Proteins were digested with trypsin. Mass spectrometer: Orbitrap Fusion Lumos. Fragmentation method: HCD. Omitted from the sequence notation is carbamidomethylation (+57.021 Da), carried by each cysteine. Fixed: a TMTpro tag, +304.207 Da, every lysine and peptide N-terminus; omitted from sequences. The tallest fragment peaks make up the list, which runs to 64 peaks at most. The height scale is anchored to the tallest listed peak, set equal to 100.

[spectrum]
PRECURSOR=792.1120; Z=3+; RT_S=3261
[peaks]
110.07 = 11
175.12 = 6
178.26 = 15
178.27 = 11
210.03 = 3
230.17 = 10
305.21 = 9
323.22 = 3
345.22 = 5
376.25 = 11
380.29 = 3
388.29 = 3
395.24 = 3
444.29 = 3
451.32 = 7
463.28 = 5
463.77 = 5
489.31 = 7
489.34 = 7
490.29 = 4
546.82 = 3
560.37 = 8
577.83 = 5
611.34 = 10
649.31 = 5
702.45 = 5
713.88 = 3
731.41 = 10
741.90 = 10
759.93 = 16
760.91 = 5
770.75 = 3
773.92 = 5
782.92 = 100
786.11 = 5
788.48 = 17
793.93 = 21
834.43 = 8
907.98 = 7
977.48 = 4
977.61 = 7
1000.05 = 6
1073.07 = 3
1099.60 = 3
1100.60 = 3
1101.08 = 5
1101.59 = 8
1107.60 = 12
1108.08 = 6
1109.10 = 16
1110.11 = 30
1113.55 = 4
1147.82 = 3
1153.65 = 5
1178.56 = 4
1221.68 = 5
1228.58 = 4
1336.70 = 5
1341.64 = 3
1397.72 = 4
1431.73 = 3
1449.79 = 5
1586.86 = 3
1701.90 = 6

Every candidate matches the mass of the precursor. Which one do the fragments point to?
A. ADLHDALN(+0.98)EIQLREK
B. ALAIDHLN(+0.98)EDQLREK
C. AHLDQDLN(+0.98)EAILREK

B

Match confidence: very strong
What each peak is:
451.32,y(1)
977.61,y(5)
489.31,y(5)^2
546.82,y(6)^2
1221.68,y(7)
611.34,y(7)^2
1336.70,y(8)
1449.79,y(9)
1586.86,y(10)
793.93,y(10)^2
907.98,y(12)^2
1000.05,y(14)^2
376.25,b(1)
489.34,b(2)
560.37,b(3)
788.48,b(5)
463.28,b(6)^2
1153.65,b(8)
1397.72,b(10)
786.11,prec-H2O^3
110.07,immonium H
305.21,cleaved tag